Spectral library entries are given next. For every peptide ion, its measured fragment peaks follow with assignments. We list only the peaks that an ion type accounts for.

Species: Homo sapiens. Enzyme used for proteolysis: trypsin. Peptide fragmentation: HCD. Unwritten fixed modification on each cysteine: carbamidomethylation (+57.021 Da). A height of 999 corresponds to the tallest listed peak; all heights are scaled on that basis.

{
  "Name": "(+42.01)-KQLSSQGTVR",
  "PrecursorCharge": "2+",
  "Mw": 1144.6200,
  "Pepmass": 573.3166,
  "msms": [[143.118,87,"a1"],[158.092,13,"y1-NH3"],[175.119,207,"y1"],[274.187,18,"y2"],[282.145,96,"b2-NH3"],[299.171,467,"b2"],[375.233,12,"y3"],[384.258,14,"a3"],[412.256,139,"b3"],[432.257,74,"y4"],[479.258,18,"y9-H2O(2+)"],[499.285,16,"b4"],[560.317,57,"y5"],[564.801,71,"p-NH3(2+)"],[647.347,170,"y6"],[716.365,12,"y7-H2O"],[734.379,550,"y7"],[829.449,13,"y8-H2O"],[847.462,999,"y8"],[958.497,117,"y9-NH3"],[975.522,201,"y9"]]
}
Chance of being right: 90%
Next best: K(+42.01)QLSSQGTVR [10%]

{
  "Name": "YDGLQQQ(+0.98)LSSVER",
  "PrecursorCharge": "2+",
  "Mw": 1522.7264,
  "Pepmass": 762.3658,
  "msms": [[136.075,657,"imm Y"],[143.117,134,"internal GL-CO"],[171.112,42,"internal GL"],[175.118,285,"y1"],[242.148,35,"internal LQ"],[251.100,145,"a2"],[257.123,35,"internal QQ"],[279.096,521,"b2"],[286.139,74,"internal DGL"],[287.136,37,"y2-NH3"],[304.160,131,"y2"],[336.117,999,"b3"],[421.206,380,"a4"],[449.200,121,"b4"],[490.260,301,"y4"],[529.262,146,"y9-H2O(2+)"],[577.291,794,"y5"],[688.290,49,"b6-NH3"],[690.374,769,"y6"],[801.408,142,"y7-H2O"],[819.415,721,"y7"],[930.453,359,"y8-NH3"],[947.474,757,"y8"],[1057.526,178,"y9-H2O"],[1058.512,449,"y9-NH3"],[1075.526,517,"y9"]]
}
Chance of being right: 99%

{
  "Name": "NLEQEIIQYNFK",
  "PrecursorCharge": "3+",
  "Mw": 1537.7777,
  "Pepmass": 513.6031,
  "msms": [[101.071,272,"imm Q"],[120.081,968,"imm F"],[129.102,846,"y1-H2O"],[130.086,426,"y1-NH3"],[136.076,365,"imm Y"],[147.113,457,"y1"],[200.140,479,"a2"],[228.134,348,"b2"],[294.181,267,"y2"],[357.177,282,"b3"],[408.223,391,"y3"],[485.235,325,"b4"],[571.285,999,"y4"],[614.272,470,"b5"],[682.325,348,"y5-NH3"],[699.342,747,"y5"],[727.361,434,"b6"],[812.431,775,"y6"]]
}
Chance of being right: 90%